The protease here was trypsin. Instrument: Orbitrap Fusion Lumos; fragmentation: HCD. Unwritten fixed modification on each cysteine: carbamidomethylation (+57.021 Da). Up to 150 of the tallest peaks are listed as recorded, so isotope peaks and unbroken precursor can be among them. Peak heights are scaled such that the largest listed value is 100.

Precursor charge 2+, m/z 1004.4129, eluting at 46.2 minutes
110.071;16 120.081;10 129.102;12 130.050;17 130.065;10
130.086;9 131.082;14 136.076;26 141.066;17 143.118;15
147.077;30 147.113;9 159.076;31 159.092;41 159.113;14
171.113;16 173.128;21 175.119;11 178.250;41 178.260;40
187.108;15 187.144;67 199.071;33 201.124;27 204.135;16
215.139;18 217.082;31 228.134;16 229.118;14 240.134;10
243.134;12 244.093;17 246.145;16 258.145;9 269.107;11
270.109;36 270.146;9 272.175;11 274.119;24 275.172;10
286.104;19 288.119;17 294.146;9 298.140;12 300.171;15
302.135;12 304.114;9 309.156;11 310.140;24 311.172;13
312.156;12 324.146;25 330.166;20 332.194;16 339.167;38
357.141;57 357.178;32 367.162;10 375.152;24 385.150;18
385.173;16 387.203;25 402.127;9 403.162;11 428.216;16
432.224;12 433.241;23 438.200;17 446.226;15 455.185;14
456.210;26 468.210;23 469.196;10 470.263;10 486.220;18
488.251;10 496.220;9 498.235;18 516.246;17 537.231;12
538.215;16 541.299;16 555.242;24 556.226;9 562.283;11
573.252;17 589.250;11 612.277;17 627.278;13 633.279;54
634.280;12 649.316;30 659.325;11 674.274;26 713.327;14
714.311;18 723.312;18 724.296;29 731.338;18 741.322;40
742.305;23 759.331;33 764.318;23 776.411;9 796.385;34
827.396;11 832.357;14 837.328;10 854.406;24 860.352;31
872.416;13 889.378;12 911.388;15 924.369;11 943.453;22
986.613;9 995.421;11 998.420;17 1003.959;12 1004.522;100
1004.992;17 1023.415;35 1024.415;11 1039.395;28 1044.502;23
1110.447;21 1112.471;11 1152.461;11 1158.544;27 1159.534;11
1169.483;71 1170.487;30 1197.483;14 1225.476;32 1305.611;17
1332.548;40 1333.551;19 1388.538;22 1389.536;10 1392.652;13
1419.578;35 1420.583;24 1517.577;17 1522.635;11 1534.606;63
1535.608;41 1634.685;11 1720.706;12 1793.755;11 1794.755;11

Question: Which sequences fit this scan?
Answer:
1) ASESVDSYGNSFMHWYQ	high

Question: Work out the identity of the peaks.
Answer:
1169.483 → y9
1534.606 → y12
357.141 → b4-H2O
633.279 → y4
1535.608 → y12 iso1
159.092 → W immonium
1332.548 → y10
270.109 → b3-H2O
1419.578 → y11
159.076 → b2
1170.487 → y9 iso1
147.077 → y1
136.076 → Y immonium
456.210 → b5-H2O
1420.583 → y11 iso1
310.140 → y2
375.152 → b4
764.318 → y5
1333.551 → y10 iso1
286.104 → internal SES-H2O
288.119 → b3
130.050 → y1-NH3
998.420 → y7
1517.577 → y12-NH3
141.066 → b2-H2O
110.071 → H immonium
911.388 → y6
455.185 → internal MHW
131.082 → a2
302.135 → internal SVD
634.280 → y4 iso1
1720.706 → y14
1112.471 → y8
1152.461 → y9-NH3
589.250 → b6
120.081 → F immonium
496.220 → y3
304.114 → internal SES

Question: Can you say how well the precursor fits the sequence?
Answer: The error is +0.4 ppm relative to the theoretical m/z of 1004.4125.

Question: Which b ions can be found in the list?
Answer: b2, b3, b4 and b6.